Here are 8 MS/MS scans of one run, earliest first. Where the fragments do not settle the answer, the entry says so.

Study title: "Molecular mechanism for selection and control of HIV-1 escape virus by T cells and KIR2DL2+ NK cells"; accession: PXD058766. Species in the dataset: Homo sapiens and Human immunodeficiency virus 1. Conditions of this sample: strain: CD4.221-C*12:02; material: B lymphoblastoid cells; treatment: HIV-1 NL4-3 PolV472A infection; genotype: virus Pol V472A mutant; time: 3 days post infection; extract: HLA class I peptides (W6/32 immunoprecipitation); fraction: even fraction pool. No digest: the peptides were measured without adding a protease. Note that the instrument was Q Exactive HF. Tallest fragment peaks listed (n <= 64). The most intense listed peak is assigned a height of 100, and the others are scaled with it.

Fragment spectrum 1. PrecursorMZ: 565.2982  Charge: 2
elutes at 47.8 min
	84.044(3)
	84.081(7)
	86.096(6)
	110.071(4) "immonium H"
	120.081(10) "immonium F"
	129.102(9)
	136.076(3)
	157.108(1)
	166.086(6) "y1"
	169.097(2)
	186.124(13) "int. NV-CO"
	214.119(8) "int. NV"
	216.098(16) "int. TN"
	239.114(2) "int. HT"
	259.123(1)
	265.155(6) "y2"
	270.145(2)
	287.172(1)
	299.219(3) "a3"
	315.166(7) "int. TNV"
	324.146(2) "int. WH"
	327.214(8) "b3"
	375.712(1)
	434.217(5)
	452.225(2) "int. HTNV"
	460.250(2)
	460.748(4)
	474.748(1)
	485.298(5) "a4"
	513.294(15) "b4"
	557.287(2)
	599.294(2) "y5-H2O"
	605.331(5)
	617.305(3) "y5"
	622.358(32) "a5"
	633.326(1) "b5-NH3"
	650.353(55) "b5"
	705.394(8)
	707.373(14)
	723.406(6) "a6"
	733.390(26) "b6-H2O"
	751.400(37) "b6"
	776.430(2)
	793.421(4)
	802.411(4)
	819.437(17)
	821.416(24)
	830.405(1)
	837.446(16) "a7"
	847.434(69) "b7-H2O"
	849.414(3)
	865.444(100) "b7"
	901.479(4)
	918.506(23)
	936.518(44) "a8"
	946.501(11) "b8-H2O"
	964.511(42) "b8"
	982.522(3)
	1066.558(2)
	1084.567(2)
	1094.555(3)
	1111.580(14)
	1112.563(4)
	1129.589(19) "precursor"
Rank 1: RAVWHTNVF - high
Modified residues: none
Theoretical neutral mass: 1128.5829 Da
Observed mass: 1128.582 Da

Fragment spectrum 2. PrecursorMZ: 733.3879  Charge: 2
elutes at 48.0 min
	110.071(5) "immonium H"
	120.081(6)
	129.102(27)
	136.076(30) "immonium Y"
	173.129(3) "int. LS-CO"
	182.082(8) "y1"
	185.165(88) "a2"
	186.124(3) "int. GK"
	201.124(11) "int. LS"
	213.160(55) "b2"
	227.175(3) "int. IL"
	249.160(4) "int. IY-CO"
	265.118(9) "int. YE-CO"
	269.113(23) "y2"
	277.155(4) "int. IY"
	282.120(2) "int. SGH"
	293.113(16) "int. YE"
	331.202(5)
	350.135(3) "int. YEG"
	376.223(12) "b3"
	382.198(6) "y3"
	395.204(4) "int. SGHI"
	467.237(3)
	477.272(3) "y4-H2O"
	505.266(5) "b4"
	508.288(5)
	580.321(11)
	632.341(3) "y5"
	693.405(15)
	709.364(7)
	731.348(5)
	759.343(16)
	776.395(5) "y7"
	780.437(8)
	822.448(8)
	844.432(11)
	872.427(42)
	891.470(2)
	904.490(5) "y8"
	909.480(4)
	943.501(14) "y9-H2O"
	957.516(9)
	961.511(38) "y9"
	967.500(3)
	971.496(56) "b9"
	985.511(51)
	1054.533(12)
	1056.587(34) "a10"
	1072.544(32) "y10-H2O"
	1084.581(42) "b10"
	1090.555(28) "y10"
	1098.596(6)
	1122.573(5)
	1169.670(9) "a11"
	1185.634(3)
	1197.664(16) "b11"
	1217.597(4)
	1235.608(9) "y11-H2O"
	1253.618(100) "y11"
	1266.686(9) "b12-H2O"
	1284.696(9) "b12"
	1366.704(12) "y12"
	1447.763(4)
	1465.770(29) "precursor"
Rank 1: VIYEGKSGHILSY - high
Modified residues: none
Theoretical neutral mass: 1464.7613 Da
Observed mass: 1464.761 Da

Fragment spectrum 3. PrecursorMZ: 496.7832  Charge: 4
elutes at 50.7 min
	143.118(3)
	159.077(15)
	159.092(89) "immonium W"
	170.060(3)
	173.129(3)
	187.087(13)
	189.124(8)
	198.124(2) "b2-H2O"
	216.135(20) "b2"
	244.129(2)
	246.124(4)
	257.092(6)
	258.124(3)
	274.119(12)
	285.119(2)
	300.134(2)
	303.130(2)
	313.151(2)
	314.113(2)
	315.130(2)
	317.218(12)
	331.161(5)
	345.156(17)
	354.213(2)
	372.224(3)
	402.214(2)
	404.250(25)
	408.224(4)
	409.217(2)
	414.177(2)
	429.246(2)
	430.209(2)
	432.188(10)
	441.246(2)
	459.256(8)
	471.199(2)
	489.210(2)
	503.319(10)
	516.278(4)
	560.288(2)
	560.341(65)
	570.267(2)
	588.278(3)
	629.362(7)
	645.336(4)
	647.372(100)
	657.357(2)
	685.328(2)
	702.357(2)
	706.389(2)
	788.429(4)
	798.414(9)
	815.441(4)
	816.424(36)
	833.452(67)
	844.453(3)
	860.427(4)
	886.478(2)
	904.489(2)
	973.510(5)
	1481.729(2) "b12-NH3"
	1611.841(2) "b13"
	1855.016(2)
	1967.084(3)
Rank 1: KSIQFHWKNSNQIKIL - low
Observed mass: 1983.104 Da
Probable second peptide in the scan: SAWSGVSKGL, 2+, precursor 496.26. Ions: 159.077 (b2), 189.124 (y2), 317.218 (y3), 345.156 (b3), 404.250 (y4), 432.188 (b4), 489.210 (b5), 503.319 (y5), 560.341 (y6), 588.278 (b6), 647.372 (y7), 833.452 (y8), 860.427 (b9), 904.489 (y9)

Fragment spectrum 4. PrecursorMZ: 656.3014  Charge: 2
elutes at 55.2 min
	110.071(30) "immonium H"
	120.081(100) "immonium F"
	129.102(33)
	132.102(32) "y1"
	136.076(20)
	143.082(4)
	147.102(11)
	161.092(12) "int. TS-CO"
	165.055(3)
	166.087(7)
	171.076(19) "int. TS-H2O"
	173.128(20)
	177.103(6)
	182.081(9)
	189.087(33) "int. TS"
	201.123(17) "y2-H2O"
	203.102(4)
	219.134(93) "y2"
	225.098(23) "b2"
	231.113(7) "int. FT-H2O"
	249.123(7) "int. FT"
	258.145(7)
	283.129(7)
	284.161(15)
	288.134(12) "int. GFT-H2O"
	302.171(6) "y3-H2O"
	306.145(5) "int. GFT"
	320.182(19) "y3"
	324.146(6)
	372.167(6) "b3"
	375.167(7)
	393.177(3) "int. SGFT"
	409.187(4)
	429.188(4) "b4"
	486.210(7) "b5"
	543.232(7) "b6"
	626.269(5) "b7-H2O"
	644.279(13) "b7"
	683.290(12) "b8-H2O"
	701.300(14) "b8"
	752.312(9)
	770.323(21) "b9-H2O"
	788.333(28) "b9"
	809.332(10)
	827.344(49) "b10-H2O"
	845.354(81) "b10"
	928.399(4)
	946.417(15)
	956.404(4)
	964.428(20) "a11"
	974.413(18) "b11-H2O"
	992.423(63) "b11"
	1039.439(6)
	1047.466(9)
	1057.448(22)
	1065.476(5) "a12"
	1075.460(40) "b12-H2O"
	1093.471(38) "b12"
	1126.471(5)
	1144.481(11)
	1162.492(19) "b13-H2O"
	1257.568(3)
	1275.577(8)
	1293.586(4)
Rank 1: HSFGGGTGSGFTSL - high
Modified residues: none
Theoretical neutral mass: 1310.5891 Da
Observed mass: 1310.588 Da

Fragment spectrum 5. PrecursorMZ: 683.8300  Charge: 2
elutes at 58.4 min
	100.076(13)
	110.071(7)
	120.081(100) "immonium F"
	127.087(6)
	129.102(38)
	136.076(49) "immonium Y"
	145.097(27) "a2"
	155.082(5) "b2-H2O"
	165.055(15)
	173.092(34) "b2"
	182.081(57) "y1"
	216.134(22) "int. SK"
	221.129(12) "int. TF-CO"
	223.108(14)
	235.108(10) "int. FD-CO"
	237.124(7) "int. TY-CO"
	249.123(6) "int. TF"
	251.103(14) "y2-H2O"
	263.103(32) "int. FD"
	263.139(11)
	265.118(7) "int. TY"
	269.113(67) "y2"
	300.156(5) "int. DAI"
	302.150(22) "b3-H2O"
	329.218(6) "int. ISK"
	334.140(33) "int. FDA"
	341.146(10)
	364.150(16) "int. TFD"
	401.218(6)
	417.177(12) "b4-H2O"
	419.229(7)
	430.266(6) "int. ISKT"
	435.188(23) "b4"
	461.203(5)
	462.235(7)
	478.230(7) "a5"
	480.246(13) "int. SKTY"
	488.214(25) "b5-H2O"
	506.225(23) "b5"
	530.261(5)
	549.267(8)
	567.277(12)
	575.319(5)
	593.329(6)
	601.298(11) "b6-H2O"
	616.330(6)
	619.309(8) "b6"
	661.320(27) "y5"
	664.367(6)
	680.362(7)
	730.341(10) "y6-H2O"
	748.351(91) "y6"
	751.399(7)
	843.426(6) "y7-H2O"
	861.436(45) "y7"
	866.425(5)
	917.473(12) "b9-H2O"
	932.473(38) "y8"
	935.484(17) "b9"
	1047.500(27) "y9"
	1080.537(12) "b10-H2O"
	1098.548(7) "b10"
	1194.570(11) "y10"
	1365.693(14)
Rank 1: ATFDAISKTYSY - high
Modified residues: none
Theoretical neutral mass: 1365.6452 Da
Observed mass: 1365.645 Da

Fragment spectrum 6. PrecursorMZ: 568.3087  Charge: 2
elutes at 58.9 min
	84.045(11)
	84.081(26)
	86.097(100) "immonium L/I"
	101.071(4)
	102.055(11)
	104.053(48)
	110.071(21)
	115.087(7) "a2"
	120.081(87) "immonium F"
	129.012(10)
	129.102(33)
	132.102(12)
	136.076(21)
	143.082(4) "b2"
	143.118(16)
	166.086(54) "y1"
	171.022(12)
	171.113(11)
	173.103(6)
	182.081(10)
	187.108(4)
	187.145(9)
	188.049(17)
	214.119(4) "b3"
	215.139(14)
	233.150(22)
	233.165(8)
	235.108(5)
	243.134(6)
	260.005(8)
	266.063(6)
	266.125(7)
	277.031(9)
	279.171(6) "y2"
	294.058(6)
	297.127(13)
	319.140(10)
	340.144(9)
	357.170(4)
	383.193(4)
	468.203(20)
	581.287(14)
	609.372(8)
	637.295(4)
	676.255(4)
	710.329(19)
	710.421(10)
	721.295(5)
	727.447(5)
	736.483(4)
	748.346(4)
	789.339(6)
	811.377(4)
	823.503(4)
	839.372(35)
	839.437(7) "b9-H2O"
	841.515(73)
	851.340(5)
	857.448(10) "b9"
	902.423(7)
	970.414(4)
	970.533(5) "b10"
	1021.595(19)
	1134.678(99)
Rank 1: AAAASRDITLF - fairly high
Modified residues: none
Theoretical neutral mass: 1134.6033 Da
Observed mass: 1134.603 Da

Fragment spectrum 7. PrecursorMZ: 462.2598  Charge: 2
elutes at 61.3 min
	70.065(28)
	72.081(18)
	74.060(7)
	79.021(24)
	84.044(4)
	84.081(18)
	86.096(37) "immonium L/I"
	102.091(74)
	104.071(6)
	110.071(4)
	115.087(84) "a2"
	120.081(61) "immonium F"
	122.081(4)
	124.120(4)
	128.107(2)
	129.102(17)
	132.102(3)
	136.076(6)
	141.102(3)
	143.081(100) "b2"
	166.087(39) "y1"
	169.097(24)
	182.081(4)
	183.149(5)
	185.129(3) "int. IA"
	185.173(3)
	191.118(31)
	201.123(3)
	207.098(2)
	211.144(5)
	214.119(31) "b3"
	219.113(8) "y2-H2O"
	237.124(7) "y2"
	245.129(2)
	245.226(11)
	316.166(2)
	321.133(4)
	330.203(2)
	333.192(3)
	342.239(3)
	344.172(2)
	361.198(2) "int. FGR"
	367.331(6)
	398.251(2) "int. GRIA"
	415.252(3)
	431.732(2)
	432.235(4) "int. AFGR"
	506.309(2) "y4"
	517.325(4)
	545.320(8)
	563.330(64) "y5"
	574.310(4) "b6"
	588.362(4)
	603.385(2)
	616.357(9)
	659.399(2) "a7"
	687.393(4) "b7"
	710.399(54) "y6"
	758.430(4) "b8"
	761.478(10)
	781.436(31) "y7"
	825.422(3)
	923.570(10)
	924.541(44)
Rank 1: AAAFGRIAF - high
Modified residues: none
Theoretical neutral mass: 922.5025 Da
Observed mass: 922.505 Da

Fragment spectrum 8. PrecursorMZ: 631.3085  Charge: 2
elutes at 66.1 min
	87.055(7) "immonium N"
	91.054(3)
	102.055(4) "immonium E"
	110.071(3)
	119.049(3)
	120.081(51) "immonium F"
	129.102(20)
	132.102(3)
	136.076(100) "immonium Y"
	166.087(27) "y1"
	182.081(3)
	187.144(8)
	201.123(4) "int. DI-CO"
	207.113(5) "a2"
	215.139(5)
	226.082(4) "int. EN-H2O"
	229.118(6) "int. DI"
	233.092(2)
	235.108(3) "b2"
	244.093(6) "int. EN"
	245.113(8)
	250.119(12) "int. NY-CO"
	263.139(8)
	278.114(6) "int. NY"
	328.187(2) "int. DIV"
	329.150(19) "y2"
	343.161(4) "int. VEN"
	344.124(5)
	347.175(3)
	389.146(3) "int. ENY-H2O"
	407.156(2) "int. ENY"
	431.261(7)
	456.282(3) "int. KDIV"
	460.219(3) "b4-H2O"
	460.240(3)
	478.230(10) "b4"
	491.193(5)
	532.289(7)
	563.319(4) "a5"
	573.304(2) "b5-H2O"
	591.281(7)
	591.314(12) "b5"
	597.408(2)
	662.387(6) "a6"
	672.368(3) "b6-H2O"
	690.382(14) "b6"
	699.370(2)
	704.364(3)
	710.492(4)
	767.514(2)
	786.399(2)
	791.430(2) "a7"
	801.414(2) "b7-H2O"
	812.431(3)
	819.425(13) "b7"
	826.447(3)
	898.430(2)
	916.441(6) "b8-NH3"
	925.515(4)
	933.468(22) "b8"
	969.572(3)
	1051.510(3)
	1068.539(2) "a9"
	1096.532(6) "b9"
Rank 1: FSKDIVENYF - high
Modified residues: none
Theoretical neutral mass: 1260.6027 Da
Observed mass: 1260.602 Da